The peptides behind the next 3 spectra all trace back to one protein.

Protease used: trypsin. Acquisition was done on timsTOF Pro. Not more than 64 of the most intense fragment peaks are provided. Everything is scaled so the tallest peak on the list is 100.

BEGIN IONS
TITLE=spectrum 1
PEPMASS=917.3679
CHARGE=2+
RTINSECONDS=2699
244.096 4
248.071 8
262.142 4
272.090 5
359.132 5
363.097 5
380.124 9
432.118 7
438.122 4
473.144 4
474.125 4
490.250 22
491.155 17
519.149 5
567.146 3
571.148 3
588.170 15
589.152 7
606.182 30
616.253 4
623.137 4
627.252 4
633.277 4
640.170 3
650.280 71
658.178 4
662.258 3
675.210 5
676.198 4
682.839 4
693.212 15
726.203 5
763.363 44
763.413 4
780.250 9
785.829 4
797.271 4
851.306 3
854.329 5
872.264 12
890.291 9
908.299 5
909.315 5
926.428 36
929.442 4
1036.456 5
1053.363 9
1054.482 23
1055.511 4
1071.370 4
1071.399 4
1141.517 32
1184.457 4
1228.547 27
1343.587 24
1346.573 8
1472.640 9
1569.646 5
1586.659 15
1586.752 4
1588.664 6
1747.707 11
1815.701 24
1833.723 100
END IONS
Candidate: SC[Carbamidomethyl]DQDSSQYLC[Carbamidomethyl]DIDK 99%
Fragment ions: 248.071: b2+, 262.142: y2+, 363.097: b3+, 473.144: b4-H2O+, 474.125: b4-NH3+, 490.250: y4+, 491.155: b4+, 519.149: internal C[Carbamidomethyl]DQD, 588.170: b5-H2O+, 589.152: b5-NH3+, 606.182: b5+, 650.280: y5+, 675.210: b6-H2O+, 676.198: b6-NH3+, 693.212: b6+, 763.363: y6+, 780.250: b7+, 890.291: b8-H2O+, 908.299: b8+, 926.428: y7+, 1053.363: b9-H2O+, 1054.482: y8+, 1071.370: b9+, 1141.517: y9+, 1184.457: b10+, 1228.547: y10+, 1343.587: y11+, 1569.646: y13-NH3+, 1586.659: y13+, 1833.723: prec+

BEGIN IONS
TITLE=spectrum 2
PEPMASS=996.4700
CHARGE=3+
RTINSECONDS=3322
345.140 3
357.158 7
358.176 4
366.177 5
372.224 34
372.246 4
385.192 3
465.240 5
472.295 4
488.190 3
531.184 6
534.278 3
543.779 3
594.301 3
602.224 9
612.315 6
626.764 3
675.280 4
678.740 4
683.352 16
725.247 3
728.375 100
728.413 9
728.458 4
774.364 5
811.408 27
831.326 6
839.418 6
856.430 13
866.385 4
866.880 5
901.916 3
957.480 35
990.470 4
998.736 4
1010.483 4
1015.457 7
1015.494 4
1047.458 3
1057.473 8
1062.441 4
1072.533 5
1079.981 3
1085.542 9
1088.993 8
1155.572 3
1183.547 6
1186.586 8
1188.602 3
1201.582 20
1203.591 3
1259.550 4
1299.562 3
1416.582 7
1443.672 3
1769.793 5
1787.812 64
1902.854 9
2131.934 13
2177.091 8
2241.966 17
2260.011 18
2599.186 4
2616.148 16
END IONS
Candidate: HVEVFAQFGGQPC[Carbamidomethyl]SGEATQTQPC[Carbamidomethyl]VPQK 99%
Fragment ions: 345.140: internal SGEA, 357.158: internal PC[Carbamidomethyl]V, 366.177: b3+, 372.224: y3+, 465.240: b4+, 531.184: internal PC[Carbamidomethyl]SGE, 594.301: b5-H2O+, 602.224: internal PC[Carbamidomethyl]SGEA, 612.315: b5+, 683.352: b6+, 728.375: y6+, 811.408: b7+, 839.418: y7-NH3+, 856.430: y7+, 957.480: y8+, 990.470: prec-H2O+++, 1015.457: y19++, 1015.494: b9+, 1057.473: b20-H2O++, 1072.533: b10+, 1079.981: y20-H2O++, 1085.542: y9+, 1088.993: y20++, 1183.547: b11-NH3+, 1186.586: y10+, 1299.562: b24-H2O++, 1443.672: y13+, 1769.793: y16-H2O+, 1787.812: y16+, 1902.854: b18+, 2131.934: b20+, 2241.966: b21-H2O+, 2260.011: b21+, 2616.148: b24+

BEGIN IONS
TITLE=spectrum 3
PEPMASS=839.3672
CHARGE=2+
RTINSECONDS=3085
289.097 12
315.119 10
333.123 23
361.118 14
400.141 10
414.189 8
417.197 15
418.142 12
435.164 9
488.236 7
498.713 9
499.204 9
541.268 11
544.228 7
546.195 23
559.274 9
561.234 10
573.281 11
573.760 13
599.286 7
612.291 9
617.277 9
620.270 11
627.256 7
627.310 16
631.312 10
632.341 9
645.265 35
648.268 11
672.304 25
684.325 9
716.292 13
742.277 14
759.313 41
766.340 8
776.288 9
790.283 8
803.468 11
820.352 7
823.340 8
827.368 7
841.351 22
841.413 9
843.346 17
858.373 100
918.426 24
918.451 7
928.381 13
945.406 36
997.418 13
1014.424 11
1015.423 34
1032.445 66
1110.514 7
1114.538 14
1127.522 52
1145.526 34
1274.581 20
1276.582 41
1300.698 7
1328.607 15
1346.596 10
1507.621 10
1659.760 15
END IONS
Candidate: C[Carbamidomethyl]AGEQVNVSSIEAC[Carbamidomethyl]PG 99%
Fragment ions: 289.097: b3+, 333.123: y3+, 361.118: internal EAC[Carbamidomethyl], 417.197: internal SSIE, 418.142: b4+, 546.195: b5+, 627.256: b6-H2O+, 645.265: b6+, 742.277: b7-NH3+, 759.313: b7+, 820.352: y8+, 841.351: b8-NH3+, 858.373: b8+, 928.381: b9-NH3+, 945.406: b9+, 1014.424: b10-H2O+, 1015.423: b10-NH3+, 1032.445: b10+, 1114.538: y11-H2O+, 1127.522: b11-H2O+, 1145.526: b11+, 1274.581: b12+

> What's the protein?
Complement component C7 (c7b, A0A8D0AH51, Sander lucioperca).

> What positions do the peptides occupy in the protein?
HVEVFAQFGGQPCSGEATQTQPCVPQK (55-81), SCDQDSSQYLCDIDK (121-135), CAGEQVNVSSIEACPG (816-831).

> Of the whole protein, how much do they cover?
The peptides include 58 of the 831 residues of the protein (7%).